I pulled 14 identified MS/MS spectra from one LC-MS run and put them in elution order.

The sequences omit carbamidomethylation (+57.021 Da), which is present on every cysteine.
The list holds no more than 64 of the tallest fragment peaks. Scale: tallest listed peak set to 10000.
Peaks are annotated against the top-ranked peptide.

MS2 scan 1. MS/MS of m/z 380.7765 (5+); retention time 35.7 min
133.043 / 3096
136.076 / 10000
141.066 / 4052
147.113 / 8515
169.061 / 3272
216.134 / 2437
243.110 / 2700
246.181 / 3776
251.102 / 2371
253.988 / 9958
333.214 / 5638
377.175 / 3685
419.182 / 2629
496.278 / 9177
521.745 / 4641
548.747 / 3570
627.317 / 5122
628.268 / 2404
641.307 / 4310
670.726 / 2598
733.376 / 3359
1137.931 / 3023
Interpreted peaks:
y1 147.113
y2 246.181
y3 333.214
y4 496.278
y5 627.317
y10^2 548.747
y12^2 641.307
b2-H2O 169.061
b13-H2O^2 628.268
p-H2O^5 377.175
internal SK 216.134
internal YS 251.102
immonium C(cam) 133.043
immonium Y 136.076
Interpretation: EGGCSKGKGGSMHMYSVK
Confidence in the match: probable, 90%
Calculated monoisotopic mass: 1898.8437 Da | Error: +1.3 ppm | Bond coverage: 7 of 17

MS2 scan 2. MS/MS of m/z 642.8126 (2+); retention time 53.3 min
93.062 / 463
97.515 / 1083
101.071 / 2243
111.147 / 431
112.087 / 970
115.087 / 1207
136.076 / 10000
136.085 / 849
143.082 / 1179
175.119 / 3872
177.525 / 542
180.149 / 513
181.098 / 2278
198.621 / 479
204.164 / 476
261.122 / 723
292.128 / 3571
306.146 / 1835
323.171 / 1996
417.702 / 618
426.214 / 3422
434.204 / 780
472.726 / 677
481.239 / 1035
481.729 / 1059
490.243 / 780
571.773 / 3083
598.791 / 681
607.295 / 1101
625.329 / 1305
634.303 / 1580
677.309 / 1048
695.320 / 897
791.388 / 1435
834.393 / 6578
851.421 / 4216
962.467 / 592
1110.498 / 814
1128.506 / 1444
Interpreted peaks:
y1 175.119
y4 625.329
y6 851.421
y6^2 426.214
y7^2 490.243
y8^2 571.773
y9^2 607.295
b2 143.082
b3 306.146
b4 434.204
b9 1110.498
y6-NH3 834.393
y6-NH3^2 417.702
y7-H2O^2 481.239
y7-NH3^2 481.729
a2 115.087
p-NH3^2 634.303
internal YQ 292.128
internal PEMYR 677.309
immonium Q 101.071
immonium R-NH3 112.087
immonium Y 136.076
Interpretation: AAYQPEMYRR
Confidence in the match: secure, 99%
Calculated monoisotopic mass: 1283.6081 Da | Error: +2.0 ppm | Bond coverage: 6 of 9

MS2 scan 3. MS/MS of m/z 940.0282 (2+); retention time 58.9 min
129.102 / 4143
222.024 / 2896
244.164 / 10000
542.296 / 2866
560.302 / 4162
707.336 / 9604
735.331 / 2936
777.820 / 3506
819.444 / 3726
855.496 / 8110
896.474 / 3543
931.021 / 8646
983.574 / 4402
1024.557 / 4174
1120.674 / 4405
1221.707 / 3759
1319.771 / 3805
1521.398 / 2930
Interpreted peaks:
y2 244.164
y5 560.302
y8 855.496
y9 983.574
y11 1221.707
y15^2 819.444
b8 896.474
b9 1024.557
b12 1319.771
y1-H2O 129.102
y5-H2O 542.296
p-H2O^2 931.021
Interpretation: KIMGLDTHKPVVSQTPK
Confidence in the match: probable, 90%
Calculated monoisotopic mass: 1878.0397 Da | Error: +1.1 ppm | Bond coverage: 6 of 16 | Organism: Trypanosoma cruzi

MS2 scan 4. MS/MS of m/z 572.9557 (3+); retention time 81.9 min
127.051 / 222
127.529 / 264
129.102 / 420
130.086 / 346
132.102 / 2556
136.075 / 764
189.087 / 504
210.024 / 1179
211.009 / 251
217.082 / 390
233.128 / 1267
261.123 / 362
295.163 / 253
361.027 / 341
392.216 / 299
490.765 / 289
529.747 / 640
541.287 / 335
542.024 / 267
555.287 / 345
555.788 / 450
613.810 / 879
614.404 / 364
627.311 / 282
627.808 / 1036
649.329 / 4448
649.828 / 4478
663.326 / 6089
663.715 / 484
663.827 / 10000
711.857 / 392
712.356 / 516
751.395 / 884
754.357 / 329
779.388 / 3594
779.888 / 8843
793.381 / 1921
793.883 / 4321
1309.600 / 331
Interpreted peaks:
y1 132.102
y2 295.163
y3 392.216
b2 217.082
b9^2 529.747
b11^2 627.808
b12^2 663.326
b13^2 711.857
b14^2 793.381
a2 189.087
immonium Y 136.075
b13^2 isotope 712.356
Interpretation: SEEERAAERPVAPYL
Confidence in the match: probable, 90%
Calculated monoisotopic mass: 1715.8479 Da | Error: -1.5 ppm | Bond coverage: 6 of 14

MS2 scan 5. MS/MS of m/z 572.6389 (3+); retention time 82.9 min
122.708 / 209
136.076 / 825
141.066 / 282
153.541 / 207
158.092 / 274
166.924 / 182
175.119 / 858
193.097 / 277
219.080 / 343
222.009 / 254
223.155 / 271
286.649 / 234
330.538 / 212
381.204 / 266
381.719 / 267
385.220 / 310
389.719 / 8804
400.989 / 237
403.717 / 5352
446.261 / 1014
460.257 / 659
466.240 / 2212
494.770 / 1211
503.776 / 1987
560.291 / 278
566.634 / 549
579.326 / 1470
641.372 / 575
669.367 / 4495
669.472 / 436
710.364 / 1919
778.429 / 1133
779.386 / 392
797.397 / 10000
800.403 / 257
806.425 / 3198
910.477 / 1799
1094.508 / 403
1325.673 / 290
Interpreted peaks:
y1 175.119
y4 466.240
y5 579.326
y6 710.364
y7 797.397
y8 910.477
b3 385.220
b6 669.367
b7 806.425
b7^2 403.717
b8^2 460.257
b9^2 503.776
y1-NH3 158.092
y7-H2O 779.386
y14-NH3^2 800.403
b9-H2O^2 494.770
b10-H2O^2 560.291
a6 641.372
a7 778.429
p-H2O^3 566.634
internal SM 219.080
Interpretation: VERVGQHISMIGFSR
Confidence in the match: secure, 99%
Calculated monoisotopic mass: 1714.8937 Da | Error: +0.7 ppm | Bond coverage: 8 of 14

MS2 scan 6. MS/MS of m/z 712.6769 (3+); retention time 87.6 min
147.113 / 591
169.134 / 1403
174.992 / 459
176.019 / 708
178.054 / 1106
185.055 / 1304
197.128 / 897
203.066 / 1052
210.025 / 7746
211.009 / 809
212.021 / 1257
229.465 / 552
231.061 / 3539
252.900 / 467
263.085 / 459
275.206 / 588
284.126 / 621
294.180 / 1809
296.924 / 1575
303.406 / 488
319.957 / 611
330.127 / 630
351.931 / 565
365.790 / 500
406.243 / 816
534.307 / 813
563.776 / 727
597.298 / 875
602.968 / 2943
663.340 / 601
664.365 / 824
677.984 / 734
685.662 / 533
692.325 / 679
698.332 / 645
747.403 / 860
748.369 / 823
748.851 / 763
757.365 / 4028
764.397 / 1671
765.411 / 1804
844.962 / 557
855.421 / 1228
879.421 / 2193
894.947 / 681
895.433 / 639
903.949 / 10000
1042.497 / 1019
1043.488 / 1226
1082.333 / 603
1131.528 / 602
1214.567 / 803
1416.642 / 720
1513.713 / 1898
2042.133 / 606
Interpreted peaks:
y1 147.113
y2 275.206
y3 406.243
y4 534.307
y5 663.340
y6 764.397
y7 879.421
y8 1042.497
y10 1214.567
y12 1416.642
y13 1513.713
y13^2 757.365
y15^2 855.421
y16^2 903.949
y16^3 602.968
b2 231.061
b3 330.127
y13-H2O^2 748.369
y13-NH3^2 748.851
y16-H2O^2 894.947
y16-NH3^2 895.433
a2 203.066
internal VP-CO 169.134
internal VP 197.128
internal VPP 294.180
Interpretation: DDVPPVPTTATYDTEQMKK
Confidence in the match: secure, 99%
Calculated monoisotopic mass: 2135.0093 Da | Error: -0.2 ppm | Bond coverage: 14 of 18

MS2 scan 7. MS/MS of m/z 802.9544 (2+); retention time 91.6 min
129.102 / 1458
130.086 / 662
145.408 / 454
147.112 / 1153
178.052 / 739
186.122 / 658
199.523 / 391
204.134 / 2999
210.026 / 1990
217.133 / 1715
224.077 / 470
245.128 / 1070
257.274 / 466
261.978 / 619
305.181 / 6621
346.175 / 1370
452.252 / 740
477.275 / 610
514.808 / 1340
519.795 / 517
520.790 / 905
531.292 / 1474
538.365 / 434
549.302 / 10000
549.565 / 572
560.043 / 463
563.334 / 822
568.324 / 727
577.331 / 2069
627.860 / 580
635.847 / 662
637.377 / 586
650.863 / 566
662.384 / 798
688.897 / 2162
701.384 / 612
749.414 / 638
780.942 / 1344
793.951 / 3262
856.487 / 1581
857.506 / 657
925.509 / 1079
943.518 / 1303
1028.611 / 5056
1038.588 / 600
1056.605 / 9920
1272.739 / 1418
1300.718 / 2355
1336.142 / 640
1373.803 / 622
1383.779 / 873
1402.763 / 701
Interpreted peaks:
y1 147.112
y2 204.134
y3 305.181
y4 452.252
y5 549.302
y6 662.384
y7 749.414
y12^2 688.897
b7 856.487
b8 943.518
b9 1056.605
b10^2 577.331
b11 1300.718
b11^2 650.863
b12^2 701.384
y1-H2O 129.102
y1-NH3 130.086
y2-H2O 186.122
y5-H2O 531.292
b8-H2O 925.509
b9-H2O 1038.588
b9-H2O^2 519.795
b10-H2O^2 568.324
a9 1028.611
p-H2O^2 793.951
internal PF-CO 217.133
internal PF 245.128
internal PFT 346.175
Interpretation: LDRKTLESLPFTGK
Confidence in the match: secure, 99%
Calculated monoisotopic mass: 1603.8934 Da | Error: +0.6 ppm | Bond coverage: 8 of 13

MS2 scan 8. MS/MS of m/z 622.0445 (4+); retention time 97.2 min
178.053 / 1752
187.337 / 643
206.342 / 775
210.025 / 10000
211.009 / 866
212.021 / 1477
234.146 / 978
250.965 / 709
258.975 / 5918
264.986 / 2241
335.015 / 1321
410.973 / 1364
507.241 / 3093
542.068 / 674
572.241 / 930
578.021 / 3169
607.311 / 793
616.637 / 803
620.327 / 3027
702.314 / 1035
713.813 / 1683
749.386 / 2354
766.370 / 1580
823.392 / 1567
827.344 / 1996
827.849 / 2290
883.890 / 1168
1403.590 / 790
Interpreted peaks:
y2 234.146
y5 507.241
y6 620.327
b5 572.241
b16^2 827.344
b17^2 883.890
b16^2 isotope 827.849
Interpretation: NRDADAGSTDDHLGPMLVLGSESK
Confidence in the match: probable, 90%
Calculated monoisotopic mass: 2484.1551 Da | Error: -2.5 ppm | Bond coverage: 6 of 23 | Organism: Trypanosoma cruzi

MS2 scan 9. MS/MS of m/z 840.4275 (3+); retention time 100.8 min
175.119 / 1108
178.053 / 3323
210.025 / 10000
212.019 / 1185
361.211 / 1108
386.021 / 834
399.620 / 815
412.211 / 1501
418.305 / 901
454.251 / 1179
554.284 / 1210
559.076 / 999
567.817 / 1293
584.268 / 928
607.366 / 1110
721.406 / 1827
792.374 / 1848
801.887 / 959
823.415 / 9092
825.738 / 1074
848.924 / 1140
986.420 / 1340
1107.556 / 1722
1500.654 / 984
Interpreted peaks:
y1 175.119
y7 823.415
y7^2 412.211
y10 1107.556
y10^2 554.284
b5 607.366
b6 721.406
b6^2 361.211
b7^2 454.251
b9^2 567.817
b13^2 792.374
b14^2 848.924
Interpretation: TRHVLNWLNYDGNLPNHNSVR
Confidence in the match: probable, 90%
Calculated monoisotopic mass: 2518.2578 Da | Error: +1.1 ppm | Bond coverage: 8 of 20 | Organism: Trypanosoma cruzi

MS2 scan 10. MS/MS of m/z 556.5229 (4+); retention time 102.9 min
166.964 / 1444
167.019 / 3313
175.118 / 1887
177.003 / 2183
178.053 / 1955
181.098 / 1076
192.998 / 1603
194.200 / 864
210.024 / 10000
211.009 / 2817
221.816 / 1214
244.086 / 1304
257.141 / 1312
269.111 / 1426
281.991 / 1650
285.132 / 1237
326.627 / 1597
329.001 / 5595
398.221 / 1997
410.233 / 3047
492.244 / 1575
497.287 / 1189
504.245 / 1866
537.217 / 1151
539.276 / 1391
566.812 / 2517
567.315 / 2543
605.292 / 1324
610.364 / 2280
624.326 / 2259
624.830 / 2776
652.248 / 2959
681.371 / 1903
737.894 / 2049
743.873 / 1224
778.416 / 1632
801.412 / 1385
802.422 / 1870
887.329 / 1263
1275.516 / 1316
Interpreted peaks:
y1 175.118
y6^2 410.233
y9^2 566.812
y10^2 624.326
y12^2 737.894
b2 285.132
b4 537.217
b4^2 269.111
b5 652.248
b5^2 326.627
y6-NH3 802.422
a2 257.141
y9^2 isotope 567.315
y10^2 isotope 624.830
Interpretation: HFDHDPNLDVVDLNRFNR
Confidence in the match: probable, 90%
Calculated monoisotopic mass: 2222.0617 Da | Error: +0.4 ppm | Bond coverage: 8 of 17
Probable co-eluting peptide: LFHVIPGTPVTPMEK/3 at m/z 555.97, with b4 497.287, y4 504.245, y5 605.292, y7 801.412

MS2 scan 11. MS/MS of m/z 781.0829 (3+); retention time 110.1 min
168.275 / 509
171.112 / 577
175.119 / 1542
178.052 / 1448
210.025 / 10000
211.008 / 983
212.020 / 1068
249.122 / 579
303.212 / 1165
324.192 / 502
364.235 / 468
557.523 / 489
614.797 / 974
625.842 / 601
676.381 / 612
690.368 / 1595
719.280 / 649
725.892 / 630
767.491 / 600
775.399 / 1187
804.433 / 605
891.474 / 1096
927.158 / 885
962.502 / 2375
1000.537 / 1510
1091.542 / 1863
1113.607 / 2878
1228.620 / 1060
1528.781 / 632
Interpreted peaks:
y1 175.119
y2 303.212
y6 804.433
y7 891.474
y8 962.502
y9 1091.542
y10 1228.620
y10^2 614.797
b9 1000.537
b10 1113.607
b11^2 625.842
b12^2 690.368
b13^2 725.892
p-NH3^3 775.399
internal LLH 364.235
Interpretation: LSSSQRDILLHEASCIVEKR
Confidence in the match: probable, 90%
Calculated monoisotopic mass: 2340.2220 Da | Error: +2.1 ppm | Bond coverage: 8 of 19

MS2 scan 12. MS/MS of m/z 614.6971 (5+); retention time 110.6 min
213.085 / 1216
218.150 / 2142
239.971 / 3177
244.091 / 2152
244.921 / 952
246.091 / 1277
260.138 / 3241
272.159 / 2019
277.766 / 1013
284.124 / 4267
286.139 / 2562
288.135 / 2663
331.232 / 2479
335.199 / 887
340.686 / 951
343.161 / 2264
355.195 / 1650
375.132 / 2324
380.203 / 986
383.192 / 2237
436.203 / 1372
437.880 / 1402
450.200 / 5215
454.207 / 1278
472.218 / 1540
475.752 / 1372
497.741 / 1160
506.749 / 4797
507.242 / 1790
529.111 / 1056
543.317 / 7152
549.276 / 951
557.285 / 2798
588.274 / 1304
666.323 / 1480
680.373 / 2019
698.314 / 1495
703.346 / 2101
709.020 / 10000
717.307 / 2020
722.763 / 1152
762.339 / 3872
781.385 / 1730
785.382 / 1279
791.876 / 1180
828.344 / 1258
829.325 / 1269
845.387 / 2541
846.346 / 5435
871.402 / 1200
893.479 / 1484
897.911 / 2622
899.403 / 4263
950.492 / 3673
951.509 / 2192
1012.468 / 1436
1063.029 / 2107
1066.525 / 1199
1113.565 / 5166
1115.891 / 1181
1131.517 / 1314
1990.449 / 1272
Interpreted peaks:
y2 218.150
y3 331.232
y5 543.317
y5^2 272.159
y6 680.373
y6^2 340.686
y8 893.479
y9 950.492
y9^2 475.752
y10 1113.565
y10^2 557.285
y18^2 1063.029
y18^3 709.020
b3 286.139
b4 472.218
b6 717.307
b7 846.346
b4-H2O 454.207
b7-H2O 828.344
b7-NH3 829.325
internal PD 213.085
internal NE 244.091
internal MN 246.091
internal TW-CO 260.138
internal TW 288.135
internal NEV 343.161
internal MNE 375.132
internal PETRYD 762.339
Interpretation: SPTWMNEVPETRYDHLYGVNHPDIAK
Confidence in the match: probable, 90%
Calculated monoisotopic mass: 3068.4451 Da | Error: +1.3 ppm | Bond coverage: 12 of 25

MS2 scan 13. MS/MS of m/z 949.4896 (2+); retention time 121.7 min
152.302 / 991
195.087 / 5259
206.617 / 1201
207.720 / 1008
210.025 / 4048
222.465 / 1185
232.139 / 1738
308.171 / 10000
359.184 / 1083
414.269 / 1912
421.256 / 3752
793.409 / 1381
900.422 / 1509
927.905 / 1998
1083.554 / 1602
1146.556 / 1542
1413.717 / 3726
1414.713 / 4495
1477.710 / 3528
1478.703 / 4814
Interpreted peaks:
y2 232.139
y11 1146.556
y14 1477.710
b2 195.087
b3 308.171
b4 421.256
y14-CH4SO 1413.717
y14-CH4SO isotope 1414.713
y14 isotope 1478.703
Interpretation: GHLLPSFPM(+15.99)NVASAIDGR
Confidence in the match: probable, 90%
Calculated monoisotopic mass: 1896.9516 Da | Error: +6.9 ppm | Bond coverage: 5 of 17

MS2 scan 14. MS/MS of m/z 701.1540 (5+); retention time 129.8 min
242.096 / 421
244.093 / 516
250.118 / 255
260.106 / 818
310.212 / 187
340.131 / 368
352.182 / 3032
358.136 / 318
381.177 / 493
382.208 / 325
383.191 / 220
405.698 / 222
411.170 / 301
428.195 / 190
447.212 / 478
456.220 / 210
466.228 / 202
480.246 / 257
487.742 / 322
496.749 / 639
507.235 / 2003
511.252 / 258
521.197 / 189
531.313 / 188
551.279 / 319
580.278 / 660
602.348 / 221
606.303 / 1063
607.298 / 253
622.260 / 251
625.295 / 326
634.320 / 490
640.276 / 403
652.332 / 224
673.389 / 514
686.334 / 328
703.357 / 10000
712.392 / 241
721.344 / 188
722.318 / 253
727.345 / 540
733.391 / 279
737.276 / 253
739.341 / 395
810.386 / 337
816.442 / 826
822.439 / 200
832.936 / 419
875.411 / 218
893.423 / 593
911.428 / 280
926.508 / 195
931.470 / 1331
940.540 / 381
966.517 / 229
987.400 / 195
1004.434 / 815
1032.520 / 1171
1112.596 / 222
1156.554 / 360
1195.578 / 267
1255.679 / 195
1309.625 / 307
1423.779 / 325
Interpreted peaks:
y4 507.235
y5 606.303
y6 703.357
y6^2 352.182
y7 816.442
y8 931.470
y9 1032.520
y10 1195.578
y11 1309.625
b2 260.106
b4 428.195
b6 640.276
b7 739.341
b8 810.386
b9 911.428
y6-NH3 686.334
b2-H2O 242.096
b3-NH3 340.131
b4-NH3 411.170
b6-H2O 622.260
b7-H2O 721.344
b7-NH3 722.318
b9-H2O 893.423
b17-H2O^2 832.936
b20-H2O^2 966.517
internal NE 244.093
internal IPV 310.212
internal NEN 358.136
internal PAPD 381.177
internal PAVN 382.208
internal APDV 383.191
internal PAPDV 480.246
internal PAVNE 511.252
internal NENY 521.197
internal PAPDVA 551.279
internal PAVNEN 625.295
Interpretation: QMPAPDVATVAATSKLTPAVNENYTDIPVSNMR
Confidence in the match: probable, 90%
Calculated monoisotopic mass: 3500.7280 Da | Error: +1.6 ppm | Bond coverage: 14 of 32

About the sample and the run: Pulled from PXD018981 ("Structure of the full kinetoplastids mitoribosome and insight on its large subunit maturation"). Species in the dataset: Leishmania tarentolae and Trypanosoma cruzi cruzi. Digested with trypsin. The mass spectrometer used for acquisition was Q Exactive.